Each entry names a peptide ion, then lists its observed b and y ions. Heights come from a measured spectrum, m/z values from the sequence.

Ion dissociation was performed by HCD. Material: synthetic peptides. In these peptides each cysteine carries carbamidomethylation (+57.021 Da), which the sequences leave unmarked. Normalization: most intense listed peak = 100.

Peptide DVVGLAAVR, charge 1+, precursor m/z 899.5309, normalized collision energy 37
<p m="175.119" h="99"/> = y(1)
<p m="215.103" h="56"/> = b(2)
<p m="274.187" h="8"/> = y(2)
<p m="314.171" h="29"/> = b(3)
<p m="345.224" h="10"/> = y(3)
<p m="371.193" h="100"/> = b(4)
<p m="416.262" h="9"/> = y(4)
<p m="484.277" h="35"/> = b(5)
<p m="555.314" h="18"/> = b(6)
<p m="586.367" h="9"/> = y(6)
<p m="626.351" h="19"/> = b(7)
<p m="685.436" h="8"/> = y(7)
<p m="784.504" h="92"/> = y(8)

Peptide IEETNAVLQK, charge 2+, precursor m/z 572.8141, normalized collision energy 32
<p m="147.113" h="65"/> = y(1)
<p m="243.134" h="80"/> = b(2)
<p m="388.255" h="50"/> = y(3)
<p m="558.361" h="21"/> = y(5)
<p m="672.404" h="21"/> = y(6)
<p m="773.452" h="42"/> = y(7)
<p m="902.494" h="100"/> = y(8)
<p m="1031.537" h="60"/> = y(9)

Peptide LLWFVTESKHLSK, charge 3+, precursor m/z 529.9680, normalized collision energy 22
<p m="227.175" h="16"/> = b(2)
<p m="413.255" h="2"/> = b(3)
<p m="465.256" h="1"/> = y(8)^2
<p m="484.288" h="1"/> = y(4)
<p m="514.790" h="3"/> = y(9)^2
<p m="588.325" h="16"/> = y(10)^2
<p m="681.364" h="100"/> = y(11)^2
<p m="737.906" h="13"/> = y(12)^2
<p m="929.505" h="1"/> = y(8)

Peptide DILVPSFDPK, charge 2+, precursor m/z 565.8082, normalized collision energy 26
<p m="147.113" h="1"/> = y(1)
<p m="229.118" h="38"/> = b(2)
<p m="244.166" h="13"/> = y(2)
<p m="342.202" h="61"/> = b(3)
<p m="345.676" h="6"/> = y(6)^2
<p m="359.193" h="1"/> = y(3)
<p m="395.211" h="1"/> = y(7)^2
<p m="441.271" h="10"/> = b(4)
<p m="506.261" h="1"/> = y(4)
<p m="593.293" h="1"/> = y(5)
<p m="690.346" h="100"/> = y(6)
<p m="789.414" h="19"/> = y(7)
<p m="902.498" h="25"/> = y(8)

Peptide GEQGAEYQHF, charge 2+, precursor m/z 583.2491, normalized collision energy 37
<p m="166.086" h="16"/> = y(1)
<p m="187.071" h="35"/> = b(2)
<p m="303.145" h="100"/> = y(2)
<p m="315.130" h="7"/> = b(3)
<p m="431.204" h="8"/> = y(3)
<p m="594.267" h="18"/> = y(4)
<p m="723.310" h="10"/> = y(5)
<p m="794.347" h="7"/> = y(6)
<p m="851.368" h="20"/> = y(7)

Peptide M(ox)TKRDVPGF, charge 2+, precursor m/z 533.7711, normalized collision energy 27
<p m="166.086" h="6"/> = y(1)
<p m="223.108" h="2"/> = y(2)
<p m="249.090" h="2"/> = b(2)
<p m="320.160" h="100"/> = y(3)
<p m="324.660" h="2"/> = b(5)^2
<p m="374.195" h="5"/> = b(6)^2
<p m="409.730" h="2"/> = y(7)^2
<p m="419.229" h="11"/> = y(4)
<p m="422.721" h="20"/> = b(7)^2
<p m="451.232" h="19"/> = b(8)^2
<p m="533.286" h="4"/> = b(4)
<p m="648.313" h="9"/> = b(5)
<p m="690.357" h="2"/> = y(6)
<p m="747.382" h="51"/> = b(6)
<p m="818.452" h="4"/> = y(7)
<p m="844.435" h="1"/> = b(7)
<p m="901.456" h="3"/> = b(8)
<p m="919.500" h="3"/> = y(8)

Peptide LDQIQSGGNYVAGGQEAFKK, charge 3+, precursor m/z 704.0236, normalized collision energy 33
<p m="147.113" h="7"/> = y(1)
<p m="229.118" h="21"/> = b(2)
<p m="275.208" h="11"/> = y(2)
<p m="357.177" h="70"/> = b(3)
<p m="404.222" h="1"/> = y(7)^2
<p m="422.276" h="10"/> = y(3)
<p m="432.732" h="4"/> = y(8)^2
<p m="468.251" h="7"/> = y(9)^2
<p m="470.261" h="8"/> = b(4)
<p m="493.313" h="12"/> = y(4)
<p m="517.785" h="3"/> = y(10)^2
<p m="598.320" h="4"/> = b(5)
<p m="599.317" h="5"/> = y(11)^2
<p m="622.356" h="7"/> = y(5)
<p m="656.338" h="1"/> = y(12)^2
<p m="684.849" h="6"/> = y(13)^2
<p m="685.352" h="4"/> = b(6)
<p m="713.360" h="11"/> = y(14)^2
<p m="750.414" h="3"/> = y(6)
<p m="756.876" h="27"/> = y(15)^2
<p m="799.394" h="1"/> = b(8)
<p m="807.436" h="12"/> = y(7)
<p m="820.905" h="17"/> = y(16)^2
<p m="864.457" h="56"/> = y(8)
<p m="877.447" h="13"/> = y(17)^2
<p m="913.437" h="9"/> = b(9)
<p m="935.495" h="100"/> = y(9)
<p m="941.476" h="1"/> = y(18)^2
<p m="998.990" h="4"/> = y(19)^2
<p m="1034.563" h="31"/> = y(10)
<p m="1076.501" h="8"/> = b(10)
<p m="1197.626" h="8"/> = y(11)
<p m="1311.669" h="1"/> = y(12)
<p m="1368.691" h="2"/> = y(13)
<p m="1425.712" h="4"/> = y(14)
<p m="1512.744" h="5"/> = y(15)

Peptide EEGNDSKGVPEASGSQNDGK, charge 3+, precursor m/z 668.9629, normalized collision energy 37
<p m="204.134" h="41"/> = y(2)
<p m="259.092" h="28"/> = b(2)
<p m="319.161" h="41"/> = y(3)
<p m="433.204" h="33"/> = y(4)
<p m="545.244" h="36"/> = y(11)^2
<p m="648.295" h="42"/> = y(6)
<p m="705.316" h="67"/> = y(7)
<p m="792.348" h="94"/> = y(8)
<p m="817.332" h="43"/> = b(8)
<p m="863.385" h="100"/> = y(9)
<p m="916.401" h="33"/> = b(9)
<p m="992.428" h="43"/> = y(10)
<p m="1089.481" h="82"/> = y(11)

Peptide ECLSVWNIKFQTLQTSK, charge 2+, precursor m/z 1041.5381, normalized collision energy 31
<p m="147.113" h="12"/> = y(1)
<p m="234.145" h="36"/> = y(2)
<p m="290.081" h="76"/> = b(2)
<p m="335.193" h="63"/> = y(3)
<p m="403.165" h="37"/> = b(3)
<p m="463.251" h="40"/> = y(4)
<p m="490.197" h="30"/> = b(4)
<p m="576.335" h="23"/> = y(5)
<p m="589.265" h="20"/> = b(5)
<p m="639.321" h="3"/> = b(10)^2
<p m="654.370" h="7"/> = y(11)^2
<p m="677.383" h="40"/> = y(6)
<p m="747.409" h="38"/> = y(12)^2
<p m="775.344" h="15"/> = b(6)
<p m="796.943" h="17"/> = y(13)^2
<p m="805.441" h="29"/> = y(7)
<p m="810.416" h="3"/> = b(13)^2
<p m="840.459" h="30"/> = y(14)^2
<p m="889.387" h="14"/> = b(7)
<p m="897.001" h="21"/> = y(15)^2
<p m="952.510" h="78"/> = y(8)
<p m="968.485" h="3"/> = b(16)^2
<p m="977.017" h="9"/> = y(16)^2
<p m="1002.471" h="22"/> = b(8)
<p m="1080.605" h="100"/> = y(9)
<p m="1193.689" h="37"/> = y(10)
<p m="1277.635" h="10"/> = b(10)
<p m="1307.732" h="66"/> = y(11)
<p m="1405.693" h="11"/> = b(11)
<p m="1493.811" h="86"/> = y(12)
<p m="1592.880" h="11"/> = y(13)
<p m="1619.825" h="2"/> = b(13)
<p m="1679.911" h="16"/> = y(14)
<p m="1792.996" h="2"/> = y(15)

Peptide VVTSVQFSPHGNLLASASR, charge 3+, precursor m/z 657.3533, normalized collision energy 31
<p m="175.119" h="4"/> = y(1)
<p m="199.144" h="50"/> = b(2)
<p m="262.151" h="3"/> = y(2)
<p m="300.192" h="8"/> = b(3)
<p m="333.188" h="4"/> = y(3)
<p m="420.220" h="8"/> = y(4)
<p m="491.257" h="13"/> = y(5)
<p m="513.278" h="19"/> = y(10)^2
<p m="561.804" h="26"/> = y(11)^2
<p m="604.341" h="10"/> = y(6)
<p m="605.320" h="16"/> = y(12)^2
<p m="678.855" h="25"/> = y(13)^2
<p m="683.859" h="2"/> = b(13)^2
<p m="717.425" h="4"/> = y(7)
<p m="742.884" h="27"/> = y(14)^2
<p m="792.418" h="23"/> = y(15)^2
<p m="819.436" h="2"/> = b(16)^2
<p m="831.468" h="7"/> = y(8)
<p m="835.934" h="24"/> = y(16)^2
<p m="886.458" h="100"/> = y(17)^2
<p m="888.490" h="19"/> = y(9)
<p m="935.992" h="10"/> = y(18)^2
<p m="1025.549" h="6"/> = y(10)
<p m="1122.601" h="34"/> = y(11)
<p m="1209.633" h="14"/> = y(12)
<p m="1356.702" h="7"/> = y(13)
<p m="1484.760" h="2"/> = y(14)

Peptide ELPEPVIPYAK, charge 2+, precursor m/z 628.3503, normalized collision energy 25
<p m="147.113" h="1"/> = y(1)
<p m="218.150" h="1"/> = y(2)
<p m="243.134" h="5"/> = b(2)
<p m="340.187" h="1"/> = b(3)
<p m="381.213" h="1"/> = y(3)
<p m="394.239" h="19"/> = y(7)^2
<p m="458.761" h="1"/> = y(8)^2
<p m="469.229" h="1"/> = b(4)
<p m="478.266" h="11"/> = y(4)
<p m="507.287" h="100"/> = y(9)^2
<p m="563.829" h="1"/> = y(10)^2
<p m="591.350" h="3"/> = y(5)
<p m="665.350" h="1"/> = b(6)
<p m="690.419" h="1"/> = y(6)
<p m="778.435" h="1"/> = b(7)
<p m="787.471" h="45"/> = y(7)
<p m="916.514" h="3"/> = y(8)
<p m="1013.567" h="17"/> = y(9)